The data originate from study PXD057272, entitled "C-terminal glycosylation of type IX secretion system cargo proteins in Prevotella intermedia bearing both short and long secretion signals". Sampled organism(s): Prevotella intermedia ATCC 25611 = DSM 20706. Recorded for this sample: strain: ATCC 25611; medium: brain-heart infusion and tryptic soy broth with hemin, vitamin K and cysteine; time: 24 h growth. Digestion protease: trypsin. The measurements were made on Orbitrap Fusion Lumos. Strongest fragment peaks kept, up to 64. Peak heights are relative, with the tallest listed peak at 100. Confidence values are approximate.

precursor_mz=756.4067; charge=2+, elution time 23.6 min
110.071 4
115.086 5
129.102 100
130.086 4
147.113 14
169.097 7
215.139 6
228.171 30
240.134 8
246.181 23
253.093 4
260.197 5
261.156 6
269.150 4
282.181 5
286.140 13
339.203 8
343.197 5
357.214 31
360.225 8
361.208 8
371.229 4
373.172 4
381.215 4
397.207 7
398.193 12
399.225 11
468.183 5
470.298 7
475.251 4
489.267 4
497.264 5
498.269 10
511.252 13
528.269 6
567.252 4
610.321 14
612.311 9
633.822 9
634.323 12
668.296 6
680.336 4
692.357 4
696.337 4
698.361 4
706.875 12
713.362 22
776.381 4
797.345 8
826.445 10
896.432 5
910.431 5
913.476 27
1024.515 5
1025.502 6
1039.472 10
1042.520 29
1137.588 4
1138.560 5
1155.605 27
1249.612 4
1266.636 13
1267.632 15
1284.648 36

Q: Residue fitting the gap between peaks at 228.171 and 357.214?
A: The residue matching the gap of 129.043 is glutamate (E), residue mass 129.043.

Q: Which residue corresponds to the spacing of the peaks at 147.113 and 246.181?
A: The difference is 99.068, which corresponds to valine (V), residue mass 99.068.

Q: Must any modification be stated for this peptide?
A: No modification to report.

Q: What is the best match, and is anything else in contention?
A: VKEIESITNHDVK - 99%

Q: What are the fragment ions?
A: 147.113 is y1, 246.181 is y2, 361.208 is y3, 498.269 is y4, 612.311 is y5, 713.362 is y6, 826.445 is y7, 913.476 is y8, 1042.520 is y9, 1155.605 is y10, 1284.648 is y11, 706.875 is y12++, 228.171 is b2, 357.214 is b3, 470.298 is b4, 1266.636 is b11, 633.822 is b11++, 129.102 is y1-H2O, 130.086 is y1-NH3, 343.197 is y3-H2O, 696.337 is y6-NH3, 1024.515 is y9-H2O, 1025.502 is y9-NH3, 1137.588 is y10-H2O, 1267.632 is y11-NH3, 698.361 is y12-NH3++, 339.203 is b3-H2O, 1249.612 is b11-NH3, 215.139 is int IT, 253.093 is int HD, 371.229 is int KEI, 468.183 is int TNHD, 110.071 is H immonium, 634.323 is b11++ isotope

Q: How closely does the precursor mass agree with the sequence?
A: The error is -0.2 ppm, given a calculated m/z of 756.4068.

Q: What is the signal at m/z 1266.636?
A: The peak at m/z 1266.636 is b11: the first 11 residues (VKEIESITNHD), charge 1+.

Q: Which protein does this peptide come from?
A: Adenylosuccinate lyase (CUB97_03090, A0A2M8M802), residues 81 to 93; it is shared, with other genes numbering 7.